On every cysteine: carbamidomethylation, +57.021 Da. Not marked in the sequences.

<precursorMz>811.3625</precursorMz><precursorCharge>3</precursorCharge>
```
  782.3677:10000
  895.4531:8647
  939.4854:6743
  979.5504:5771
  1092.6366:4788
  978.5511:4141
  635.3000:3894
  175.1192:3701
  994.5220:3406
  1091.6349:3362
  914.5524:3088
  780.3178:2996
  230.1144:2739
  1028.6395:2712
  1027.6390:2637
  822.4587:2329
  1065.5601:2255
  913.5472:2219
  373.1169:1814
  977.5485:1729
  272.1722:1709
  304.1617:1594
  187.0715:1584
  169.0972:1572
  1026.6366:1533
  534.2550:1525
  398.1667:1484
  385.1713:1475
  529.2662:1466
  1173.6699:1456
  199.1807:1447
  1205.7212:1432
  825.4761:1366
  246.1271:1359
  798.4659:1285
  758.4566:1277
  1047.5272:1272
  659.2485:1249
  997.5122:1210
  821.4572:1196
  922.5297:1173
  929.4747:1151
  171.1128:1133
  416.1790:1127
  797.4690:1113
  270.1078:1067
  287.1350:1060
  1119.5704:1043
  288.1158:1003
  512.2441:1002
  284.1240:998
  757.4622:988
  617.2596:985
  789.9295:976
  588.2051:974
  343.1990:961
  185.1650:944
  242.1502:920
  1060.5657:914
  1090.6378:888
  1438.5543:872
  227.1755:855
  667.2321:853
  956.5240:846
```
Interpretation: LLDCDYPCDSGAAVIFTTEER
Conf.: firm
Formula: C103H158N26O38S2
Monoisotopic mass: 2431.0672 Da
Share of listed intensity explained: 37%
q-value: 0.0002
Organism: Frankia alni
Measured neutral mass: 2431.066 Da
Annotated peaks:
* 175.1192 = y1
* 199.1807 = a2
* 227.1755 = b2
* 242.1502 = int AAV
* 287.1350 = y2-NH3
* 304.1617 = y2
* 373.1169 = int PCD
* 416.1790 = y3-NH3
* 534.2550 = y4
* 588.2051 = int PCDSGA
* 617.2596 = b5
* 635.3000 = y5
* 780.3178 = b6
* 782.3677 = y6
* 895.4531 = y7
* 994.5220 = y8
* 1065.5601 = y9
* 1119.5704 = y10-NH3
* 1438.5543 = b13

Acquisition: Taxon: Frankia alni ACN14a. The sample: strain: ACN14a. The proteins had been digested by trypsin. Note that the instrument was Q Exactive.